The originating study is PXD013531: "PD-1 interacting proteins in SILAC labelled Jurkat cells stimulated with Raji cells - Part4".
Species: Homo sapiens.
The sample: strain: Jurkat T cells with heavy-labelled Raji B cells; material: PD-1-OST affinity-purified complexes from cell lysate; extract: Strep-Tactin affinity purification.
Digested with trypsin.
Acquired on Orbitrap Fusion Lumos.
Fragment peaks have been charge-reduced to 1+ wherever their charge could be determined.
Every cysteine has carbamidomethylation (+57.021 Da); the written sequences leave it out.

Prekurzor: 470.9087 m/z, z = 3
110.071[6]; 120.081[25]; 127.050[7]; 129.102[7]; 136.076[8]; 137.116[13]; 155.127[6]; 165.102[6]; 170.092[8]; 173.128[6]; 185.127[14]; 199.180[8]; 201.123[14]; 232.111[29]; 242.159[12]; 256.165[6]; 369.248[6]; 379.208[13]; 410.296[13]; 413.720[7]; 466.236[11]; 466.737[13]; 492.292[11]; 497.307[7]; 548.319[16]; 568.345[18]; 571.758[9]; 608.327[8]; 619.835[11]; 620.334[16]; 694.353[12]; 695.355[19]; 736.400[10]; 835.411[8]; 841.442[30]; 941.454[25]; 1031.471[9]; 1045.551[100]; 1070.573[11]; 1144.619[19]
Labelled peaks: {"620.334": "y12 2+ 13C", "185.127": "y1", "379.208": "y3", "619.835": "y12 2+", "1070.573": "y10", "492.292": "y4", "110.071": "imm H"}
Sequence: GDPAHAGLAELGHR[+10.0083] (85%)
Modifications: a heavy SILAC label on R14
Elemental formula: C53[13C]6H93N17[15N]4O19
Precursor error: +0.2 ppm
Explained intensity: 14%
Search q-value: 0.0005
Source protein: Pre-B-cell leukemia transcription factor-interacting protein 1 (PBXIP1, Q96AQ6)
Location: 422-435
Measured neutral mass: 1409.704 Da